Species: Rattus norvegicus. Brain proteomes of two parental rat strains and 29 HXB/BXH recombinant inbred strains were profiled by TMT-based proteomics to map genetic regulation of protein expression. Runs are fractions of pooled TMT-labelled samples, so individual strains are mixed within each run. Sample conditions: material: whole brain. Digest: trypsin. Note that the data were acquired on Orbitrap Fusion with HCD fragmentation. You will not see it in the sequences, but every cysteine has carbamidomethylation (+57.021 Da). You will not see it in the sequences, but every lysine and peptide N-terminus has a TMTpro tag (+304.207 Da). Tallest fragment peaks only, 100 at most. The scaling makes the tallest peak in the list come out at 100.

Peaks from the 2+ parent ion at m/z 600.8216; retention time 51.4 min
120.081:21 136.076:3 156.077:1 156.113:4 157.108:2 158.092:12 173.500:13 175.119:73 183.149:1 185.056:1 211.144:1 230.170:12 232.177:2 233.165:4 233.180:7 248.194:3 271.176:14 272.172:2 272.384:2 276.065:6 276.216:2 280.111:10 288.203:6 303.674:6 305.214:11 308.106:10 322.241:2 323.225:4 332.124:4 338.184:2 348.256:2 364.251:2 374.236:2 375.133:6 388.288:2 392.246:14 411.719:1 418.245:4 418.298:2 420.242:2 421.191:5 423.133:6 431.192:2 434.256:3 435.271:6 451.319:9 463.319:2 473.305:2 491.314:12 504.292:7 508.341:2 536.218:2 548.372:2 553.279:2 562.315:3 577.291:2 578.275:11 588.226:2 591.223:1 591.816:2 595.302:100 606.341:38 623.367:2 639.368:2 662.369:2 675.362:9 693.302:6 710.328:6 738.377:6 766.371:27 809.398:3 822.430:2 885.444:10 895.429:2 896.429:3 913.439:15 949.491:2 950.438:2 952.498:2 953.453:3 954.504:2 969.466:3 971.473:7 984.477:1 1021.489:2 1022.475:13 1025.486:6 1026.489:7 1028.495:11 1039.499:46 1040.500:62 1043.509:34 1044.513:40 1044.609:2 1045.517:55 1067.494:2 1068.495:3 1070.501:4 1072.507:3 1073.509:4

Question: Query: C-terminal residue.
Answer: Arginine [R].

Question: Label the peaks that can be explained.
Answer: 175.119 is y1 | 288.203 is y2 | 435.271 is y3 | 595.302 is y4 | 710.328 is y5 | 809.398 is y6 | 392.246 is b1 | 491.314 is b2 | 606.341 is b3 | 766.371 is b4 | 913.439 is b5 | 157.108 is y1-H2O | 158.092 is y1-NH3 | 271.176 is y2-NH3 | 418.245 is y3-NH3 | 577.291 is y4-H2O | 578.275 is y4-NH3 | 693.302 is y5-NH3 | 473.305 is b2-H2O | 895.429 is b5-H2O | 364.251 is a1 | 463.319 is a2 | 738.377 is a4 | 885.444 is a5 | 591.816 is parent-H2O 2+ | 276.065 is DC internal | 280.111 is CF-CO internal | 308.106 is CF internal | 375.133 is VDC internal | 421.191 is CFL internal | 423.133 is DCF internal | 536.218 is DCFL internal | 120.081 is F immonium | 305.214 is whole tag

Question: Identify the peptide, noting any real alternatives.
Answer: SVDCFLR - 0.99

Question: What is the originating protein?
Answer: Syntaxin binding protein 3 (Stxbp3, Q99PV2), residues 87 to 93.

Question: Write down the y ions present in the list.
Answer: y1, y2, y3, y4, y5 and y6.

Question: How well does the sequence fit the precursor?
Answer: Error -0.6 ppm vs. calculated m/z 600.8219.

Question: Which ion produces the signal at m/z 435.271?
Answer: The annotation at m/z 435.271 is y3, which stands for the last 3 residues (FLR), charge 1+.